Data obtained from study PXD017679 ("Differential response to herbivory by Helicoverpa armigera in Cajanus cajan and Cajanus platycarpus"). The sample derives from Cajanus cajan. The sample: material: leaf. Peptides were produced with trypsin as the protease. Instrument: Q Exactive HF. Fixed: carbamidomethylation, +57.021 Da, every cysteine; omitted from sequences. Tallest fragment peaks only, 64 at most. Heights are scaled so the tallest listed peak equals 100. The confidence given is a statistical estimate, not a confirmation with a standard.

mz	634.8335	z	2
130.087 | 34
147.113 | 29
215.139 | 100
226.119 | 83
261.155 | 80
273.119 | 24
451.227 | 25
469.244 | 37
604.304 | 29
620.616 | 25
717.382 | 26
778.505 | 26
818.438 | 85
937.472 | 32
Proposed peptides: {"EIAHTISNAANK": 0.99}
Chemical formula: C53H89N17O19; Precursor error: +0.3 ppm; Backbone bonds with an ion: 6 of 11; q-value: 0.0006; Source protein: Prohibitin (KK1_024723, A0A151SEX0); Location: 258-269; Protein's organism: Cajanus cajan; Measured neutral mass: 1267.652 Da
Assigned peaks:
147.113 y1
261.155 y2
604.304 y6
717.382 y7
818.438 y8
451.227 b4
937.472 b9
469.244 b9^2
130.087 y1-17
215.139 a2
273.119 internal SNA